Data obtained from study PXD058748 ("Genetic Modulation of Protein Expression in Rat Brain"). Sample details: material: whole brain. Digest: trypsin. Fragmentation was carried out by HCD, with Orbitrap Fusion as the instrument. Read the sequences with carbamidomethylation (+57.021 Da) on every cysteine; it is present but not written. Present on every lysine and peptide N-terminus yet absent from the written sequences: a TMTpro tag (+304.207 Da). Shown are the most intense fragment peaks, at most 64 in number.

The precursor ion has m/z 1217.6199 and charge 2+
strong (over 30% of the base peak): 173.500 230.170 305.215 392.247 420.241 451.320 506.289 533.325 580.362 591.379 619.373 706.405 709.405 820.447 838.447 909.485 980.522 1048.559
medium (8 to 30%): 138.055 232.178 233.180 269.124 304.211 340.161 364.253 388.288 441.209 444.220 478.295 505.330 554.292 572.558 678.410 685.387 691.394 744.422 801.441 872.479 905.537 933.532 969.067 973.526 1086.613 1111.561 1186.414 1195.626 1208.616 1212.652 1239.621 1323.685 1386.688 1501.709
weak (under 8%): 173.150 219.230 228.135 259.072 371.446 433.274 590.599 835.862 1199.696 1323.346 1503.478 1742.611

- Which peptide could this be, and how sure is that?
  SNLSNIDFQMAAEEEK, 99%

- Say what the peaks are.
  m/z 228.135: int. NL
m/z 305.215: tag ion
m/z 364.253: a1
m/z 392.247: b1
m/z 451.320: y1
m/z 478.295: a2
m/z 506.289: b2
m/z 580.362: y2
m/z 591.379: a3
m/z 619.373: b3
m/z 678.410: a4
m/z 691.394: y3-H2O
m/z 706.405: b4
m/z 709.405: y3
m/z 820.447: b5
m/z 838.447: y4
m/z 905.537: a6
m/z 909.485: y5
m/z 933.532: b6
m/z 980.522: y6
m/z 1048.559: b7
m/z 1111.561: y7
m/z 1195.626: b8
m/z 1208.616: p-H2O^2
m/z 1239.621: y8
m/z 1323.685: b9
m/z 1386.688: y9
m/z 1501.709: y10